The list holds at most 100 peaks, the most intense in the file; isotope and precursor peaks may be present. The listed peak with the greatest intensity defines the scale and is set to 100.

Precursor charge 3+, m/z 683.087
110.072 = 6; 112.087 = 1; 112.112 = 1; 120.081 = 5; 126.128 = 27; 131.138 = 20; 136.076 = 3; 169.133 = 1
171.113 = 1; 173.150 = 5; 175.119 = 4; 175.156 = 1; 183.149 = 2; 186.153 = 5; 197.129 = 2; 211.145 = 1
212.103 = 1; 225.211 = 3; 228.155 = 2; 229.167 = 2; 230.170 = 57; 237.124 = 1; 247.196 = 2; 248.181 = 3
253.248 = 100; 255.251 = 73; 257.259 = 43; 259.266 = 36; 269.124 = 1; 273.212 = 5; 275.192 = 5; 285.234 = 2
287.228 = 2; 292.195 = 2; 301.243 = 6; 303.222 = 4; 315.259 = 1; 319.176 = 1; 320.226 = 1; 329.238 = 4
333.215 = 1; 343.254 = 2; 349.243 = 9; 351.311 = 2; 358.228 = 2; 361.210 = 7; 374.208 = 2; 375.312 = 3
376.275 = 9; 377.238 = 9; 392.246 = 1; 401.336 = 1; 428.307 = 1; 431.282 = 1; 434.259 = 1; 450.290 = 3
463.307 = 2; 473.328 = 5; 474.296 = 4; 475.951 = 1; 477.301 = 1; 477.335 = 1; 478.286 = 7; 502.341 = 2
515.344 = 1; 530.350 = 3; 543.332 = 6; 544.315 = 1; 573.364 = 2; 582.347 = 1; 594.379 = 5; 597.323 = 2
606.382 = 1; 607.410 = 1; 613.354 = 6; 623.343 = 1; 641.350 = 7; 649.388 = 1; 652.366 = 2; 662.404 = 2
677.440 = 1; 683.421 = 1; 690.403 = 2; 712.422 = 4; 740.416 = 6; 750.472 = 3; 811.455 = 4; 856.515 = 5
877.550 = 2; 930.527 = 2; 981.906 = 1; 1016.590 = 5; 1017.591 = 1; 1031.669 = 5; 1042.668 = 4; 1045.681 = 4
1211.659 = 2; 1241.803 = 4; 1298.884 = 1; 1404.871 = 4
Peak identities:
175.119 y1 +R
544.315 y5
1016.590 y9
361.210 b1 +[TMT6plex]-M
474.296 b2 +I
573.364 b3 +V
1031.669 b5 +TK[TMT6plex]
1241.803 b7 +PL
1404.871 b8 +Y
333.215 a1
112.087 immonium R-17
136.076 immonium Y
230.170 tag ion
126.128 reporter ion
131.138 reporter ion
1017.591 y9 iso1
Candidate: [TMT6plex]-MIVTK[TMT6plex]PLYVAVAQR
Match confidence: 90%
Chemical formula: C89[13C]8H165N21[15N]2O22S
Calculated mass: 2046.2429 Da
Share of listed intensity explained: 24%
Cleavages seen: 8 of 13
Taxon: Pisum sativum

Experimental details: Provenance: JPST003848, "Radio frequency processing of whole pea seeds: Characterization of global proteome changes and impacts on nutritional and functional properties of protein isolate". The origin of the sample is Lathyrus oleraceus subsp. oleraceus. Conditions of this sample: material: seed protein isolate. Digestion protease: trypsin. Spectra were acquired on Q Exactive.